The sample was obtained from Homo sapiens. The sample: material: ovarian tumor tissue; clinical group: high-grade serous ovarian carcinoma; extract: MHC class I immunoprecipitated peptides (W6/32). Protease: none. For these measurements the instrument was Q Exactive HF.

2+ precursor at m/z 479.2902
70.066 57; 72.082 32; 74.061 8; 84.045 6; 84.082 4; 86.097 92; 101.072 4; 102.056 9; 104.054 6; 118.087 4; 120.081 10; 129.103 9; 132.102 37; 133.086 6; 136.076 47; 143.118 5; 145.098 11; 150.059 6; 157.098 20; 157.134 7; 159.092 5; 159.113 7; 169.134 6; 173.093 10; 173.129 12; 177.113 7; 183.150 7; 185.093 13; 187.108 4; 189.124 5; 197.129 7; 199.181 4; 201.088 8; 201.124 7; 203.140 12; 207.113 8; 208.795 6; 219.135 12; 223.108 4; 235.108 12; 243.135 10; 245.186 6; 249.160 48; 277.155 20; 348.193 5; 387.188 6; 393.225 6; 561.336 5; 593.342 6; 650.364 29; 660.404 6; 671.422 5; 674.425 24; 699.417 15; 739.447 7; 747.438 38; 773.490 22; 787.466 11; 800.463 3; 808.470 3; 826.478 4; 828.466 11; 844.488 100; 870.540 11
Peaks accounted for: imm L/I 86.097; imm P 70.066; y1 132.102; imm V 72.082; y6 674.425; y7 773.490; a2 157.098; b2 185.093; y2 219.135; y8 870.540; b7 739.447; y2-H2O 201.124; y5 561.336; b8 826.478; b8-H2O 808.470
Best candidate: SPVLRSVSI
Certainty: very strong
Alternatives: nothing close
Modified residues: none; Formula: C42H76N12O13; Calculated mass: 956.5655 Da; Precursor mass error: +0.4 ppm; Matched intensity: 37%; Bonds covered: 6 of 8; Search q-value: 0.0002; Protein's organism: Homo sapiens; Neutral mass: 956.566 Da